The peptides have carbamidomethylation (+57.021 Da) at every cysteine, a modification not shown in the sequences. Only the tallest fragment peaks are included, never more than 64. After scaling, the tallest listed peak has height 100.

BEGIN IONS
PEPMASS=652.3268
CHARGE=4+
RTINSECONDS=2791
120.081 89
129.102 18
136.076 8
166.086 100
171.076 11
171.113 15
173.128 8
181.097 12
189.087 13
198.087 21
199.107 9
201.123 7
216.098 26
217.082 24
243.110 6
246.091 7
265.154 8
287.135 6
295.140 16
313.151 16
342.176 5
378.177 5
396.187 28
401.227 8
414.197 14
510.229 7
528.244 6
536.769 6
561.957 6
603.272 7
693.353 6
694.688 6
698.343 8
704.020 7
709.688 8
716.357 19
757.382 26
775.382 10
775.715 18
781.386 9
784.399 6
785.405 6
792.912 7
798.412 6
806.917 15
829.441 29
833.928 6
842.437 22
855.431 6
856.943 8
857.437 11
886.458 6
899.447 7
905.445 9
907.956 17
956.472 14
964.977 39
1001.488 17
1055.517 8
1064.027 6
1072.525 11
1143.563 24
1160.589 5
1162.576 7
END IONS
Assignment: TDTERLIGDAAKNQVAMNPTNTVF, probability 99%
Modified residues: none
Molecular formula: C110H180N32O39S
Theoretical neutral mass: 2605.2806 Da
Precursor mass error: -1.0 ppm
Bond coverage: 17 of 23
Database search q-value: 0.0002
Taxon: Homo sapiens
Measured neutral mass: 2605.278 Da
Stretches of unproven order: T1-D2, T3-R5, K12-N13, P19-T20, N21-T22
Peak annotations: y1 (166.086) | immonium F (120.081) | b18 2+ (964.977) | b7 (829.441) | b14 2+ (757.382) | TN internal (216.098) | b11 (1143.563) | b2 (217.082) | b16 2+ (842.437) | TN-H2O internal (198.087) | b6 (716.357) | b9 (1001.488) | b17 2+ (907.956) | NPT internal (313.151) | NPT-H2O internal (295.140) | b15 2+ (806.917) | IG internal (171.113) | b18-NH3 2+ (956.472) | PTNT internal (414.197) | a2 (189.087) | PT-H2O internal (181.097) | b10 (1072.525) | PT internal (199.107) | b22 3+ (781.386) | TV-CO internal (173.128) | y2 (265.154) | b6-H2O (698.343) | b20 3+ (709.688) | MN internal (246.091) | b22-H2O 2+ (1162.576) | b17-NH3 2+ (899.447) | b5 (603.272) | TV internal (201.123) | b20 2+ (1064.027) | b16 3+ (561.957) | b16-NH3 2+ (833.928) | b13 2+ (693.353) | b8 (886.458) | NQ internal (243.110) | b10 2+ (536.769) | NQV internal (342.176)

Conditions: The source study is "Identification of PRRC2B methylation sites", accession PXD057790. Taxonomy: Homo sapiens. The proteins had been digested by chymotrypsin. The mass spectrometer used was Q Exactive, with HCD as the fragmentation method.